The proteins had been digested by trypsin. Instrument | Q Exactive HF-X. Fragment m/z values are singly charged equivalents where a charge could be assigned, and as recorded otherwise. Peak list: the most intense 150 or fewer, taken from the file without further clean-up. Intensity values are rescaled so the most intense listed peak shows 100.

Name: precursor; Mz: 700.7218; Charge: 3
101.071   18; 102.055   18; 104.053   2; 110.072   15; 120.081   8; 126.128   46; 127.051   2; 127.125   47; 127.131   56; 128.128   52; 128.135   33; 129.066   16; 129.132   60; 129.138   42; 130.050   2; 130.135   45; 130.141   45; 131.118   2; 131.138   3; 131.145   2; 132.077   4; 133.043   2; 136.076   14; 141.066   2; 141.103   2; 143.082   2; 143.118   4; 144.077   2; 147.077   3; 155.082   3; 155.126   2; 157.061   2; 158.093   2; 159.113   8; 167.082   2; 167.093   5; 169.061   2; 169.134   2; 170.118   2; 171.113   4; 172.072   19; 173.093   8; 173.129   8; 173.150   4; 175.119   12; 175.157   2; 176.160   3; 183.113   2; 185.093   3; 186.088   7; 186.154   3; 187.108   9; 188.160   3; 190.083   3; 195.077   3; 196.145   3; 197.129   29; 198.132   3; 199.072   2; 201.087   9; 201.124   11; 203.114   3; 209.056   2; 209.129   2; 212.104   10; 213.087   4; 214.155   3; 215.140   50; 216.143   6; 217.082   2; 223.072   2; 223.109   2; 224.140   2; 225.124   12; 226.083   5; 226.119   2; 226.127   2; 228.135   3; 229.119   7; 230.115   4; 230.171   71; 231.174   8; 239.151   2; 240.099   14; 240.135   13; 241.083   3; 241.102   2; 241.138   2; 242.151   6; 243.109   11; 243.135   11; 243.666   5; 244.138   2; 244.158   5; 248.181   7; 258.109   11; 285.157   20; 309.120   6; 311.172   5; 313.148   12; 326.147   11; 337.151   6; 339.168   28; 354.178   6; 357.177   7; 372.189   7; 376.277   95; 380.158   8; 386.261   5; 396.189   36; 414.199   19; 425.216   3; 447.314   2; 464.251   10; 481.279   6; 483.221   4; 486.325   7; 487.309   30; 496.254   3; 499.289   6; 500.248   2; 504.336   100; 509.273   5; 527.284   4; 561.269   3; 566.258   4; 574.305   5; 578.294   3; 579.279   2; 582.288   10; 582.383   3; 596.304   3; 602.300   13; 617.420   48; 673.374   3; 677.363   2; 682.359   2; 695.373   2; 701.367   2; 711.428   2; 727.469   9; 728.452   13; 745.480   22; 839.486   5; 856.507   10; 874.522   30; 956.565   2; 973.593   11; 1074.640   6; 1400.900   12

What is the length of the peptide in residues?
Peptide length = 17 residues.

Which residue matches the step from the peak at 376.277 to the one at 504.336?
Observed 128.059, residue mass 128.059, matched to glutamine (Q).

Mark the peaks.
mz,ion
376.277,y1
504.336,y2
617.420,y3
745.480,y4
874.522,y5
973.593,y6
1074.640,y7
243.135,b2
357.177,b3
414.199,b4
527.284,b5
486.325,y2-18
487.309,y2-17
244.158,y2-17(2+)
727.469,y4-18
728.452,y4-17
856.507,y5-18
956.565,y6-17
225.124,b2-18
339.168,b3-18
396.189,b4-18
509.273,b5-18
596.304,b6-18
695.373,b7-18
102.055,a1
215.140,a2
499.289,a5
143.118,int GI-28
144.077,int NG-28
158.093,int AN-28
159.113,int SV-28
171.113,int GI
172.072,int NG
173.129,int IS-28
183.113,int IS-18
186.088,int AN
187.108,int SV
201.124,int IS
212.104,int QT-18
214.155,int QL-28
228.135,int IN
229.119,int VE
230.115,int QT
240.099,int EQ-18
242.151,int QL
243.109,int NQ
258.109,int EQ
285.157,int ING
372.189,int NGIS
101.071,immonium Q
230.171,tag ion
126.128,tag reporter
127.125,tag reporter
127.131,tag reporter
128.128,tag reporter
128.135,tag reporter
129.132,tag reporter
129.138,tag reporter
130.135,tag reporter
130.141,tag reporter
131.138,tag reporter
131.145,tag reporter
216.143,a2 M+1
226.127,b2-18 M+1
231.174,tag ion M+1
241.102,int EQ-18 M+1
244.138,b2 M+1

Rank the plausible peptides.
EINGISVANQTVEQLQK(tmt), 99%

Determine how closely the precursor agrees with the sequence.
The error is +0.5 ppm, given a calculated m/z of 700.7215.

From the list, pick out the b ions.
b2, b3, b4 and b5.

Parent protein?
Peripheral plasma membrane protein CASK (CASK, O14936), residues 538 to 554.